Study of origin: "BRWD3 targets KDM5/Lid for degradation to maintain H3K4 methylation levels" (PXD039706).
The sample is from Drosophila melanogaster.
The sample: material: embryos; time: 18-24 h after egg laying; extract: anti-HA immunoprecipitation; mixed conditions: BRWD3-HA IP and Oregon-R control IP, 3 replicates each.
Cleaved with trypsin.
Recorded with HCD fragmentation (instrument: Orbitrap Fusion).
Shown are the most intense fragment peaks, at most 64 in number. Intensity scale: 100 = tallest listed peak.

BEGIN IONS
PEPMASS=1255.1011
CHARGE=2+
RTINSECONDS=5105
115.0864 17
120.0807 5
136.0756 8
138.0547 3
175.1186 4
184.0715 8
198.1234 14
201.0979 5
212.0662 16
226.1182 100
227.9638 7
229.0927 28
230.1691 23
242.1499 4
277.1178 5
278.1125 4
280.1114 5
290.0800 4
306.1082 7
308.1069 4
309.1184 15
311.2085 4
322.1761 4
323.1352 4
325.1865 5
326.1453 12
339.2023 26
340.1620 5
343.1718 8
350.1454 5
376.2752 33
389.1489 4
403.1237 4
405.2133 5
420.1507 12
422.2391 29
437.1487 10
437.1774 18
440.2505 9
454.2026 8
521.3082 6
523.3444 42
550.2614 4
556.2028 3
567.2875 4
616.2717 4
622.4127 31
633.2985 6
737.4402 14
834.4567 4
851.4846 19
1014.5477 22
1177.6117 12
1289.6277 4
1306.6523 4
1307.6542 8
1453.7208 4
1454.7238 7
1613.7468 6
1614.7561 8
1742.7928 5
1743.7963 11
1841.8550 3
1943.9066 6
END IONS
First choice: NNPQLTVEC(cam)FEYYNDVFK(tmt) (prob. 99%)
Precursor error: +1.7 ppm; Matched intensity: 77%; Bond coverage: 16 of 17; From protein: CG10912 protein (CG10912, E1UI91); Position in protein: 44-61; Species: Drosophila melanogaster; Measured neutral mass: 2508.188 Da
What each peak is:
376.2752: y1
523.3444: y2
622.4127: y3
737.4402: y4
851.4846: y5
1014.5477: y6
1177.6117: y7
1306.6523: y8
1453.7208: y9
1613.7468: y10
1742.7928: y11
1841.8550: y12
229.0927: b2
326.1453: b3
454.2026: b4
567.2875: b5
834.4567: y5-NH3
1289.6277: y8-NH3
212.0662: b2-NH3
309.1184: b3-NH3
437.1774: b4-NH3
550.2614: b5-NH3
201.0979: a2
198.1234: int(PQ-CO)
226.1182: int(PQ)
242.1499: int(QL)
277.1178: int(FE)
278.1125: int(YN)
280.1114: int(C(cam)F-CO)
290.0800: int(EC(cam))
308.1069: int(C(cam)F)
339.2023: int(PQL)
340.1620: int(NPQ)
389.1489: int(VEC(cam))
437.1487: int(EC(cam)F)
440.2505: int(PQLT)
556.2028: int(YYND)
120.0807: immonium F
136.0756: immonium Y
230.1691: intact tag
1454.7238: y9 13C
1614.7561: y10 13C